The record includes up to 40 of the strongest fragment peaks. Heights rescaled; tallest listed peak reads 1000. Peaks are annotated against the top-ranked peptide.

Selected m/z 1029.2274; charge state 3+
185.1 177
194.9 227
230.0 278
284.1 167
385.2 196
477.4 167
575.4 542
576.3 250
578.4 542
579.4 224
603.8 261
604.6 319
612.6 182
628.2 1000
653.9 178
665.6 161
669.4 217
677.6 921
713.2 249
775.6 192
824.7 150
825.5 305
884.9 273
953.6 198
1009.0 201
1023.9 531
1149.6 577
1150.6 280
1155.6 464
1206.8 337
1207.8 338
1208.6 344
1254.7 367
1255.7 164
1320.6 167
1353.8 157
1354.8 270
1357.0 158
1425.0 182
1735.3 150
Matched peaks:
y7	824.7
y8	953.6
y8(2+)	477.4
y10	1149.6
y10(2+)	575.4
y11	1206.8
y11(2+)	603.8
b2	185.1
b3	284.1
b11	1155.6
b12	1254.7
b12(2+)	628.2
b13	1353.8
b13(2+)	677.6
b14(2+)	713.2
a4	385.2
a7	669.4
b11(2+) or y16(3+)	578.4
y10+i	1150.6
b12+i	1255.7
Suggested sequence: AIVEAGRTDIEVVAINDLGPVETNAHLLR
Assignment confidence: highly likely
Modifications: none
Elemental formula: C134H225N39O44
Precursor error: +1.2 ppm
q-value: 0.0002

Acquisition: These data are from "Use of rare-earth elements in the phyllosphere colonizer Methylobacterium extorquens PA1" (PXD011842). This sample is of Methylorubrum extorquens PA1 origin. Conditions of this sample: strain: PA1; material: bacterial cells. Cleavage enzyme: trypsin. Which instrument and fragmentation? Orbitrap Fusion and HCD. Expect fragment mass errors of up to 0.5 m/z.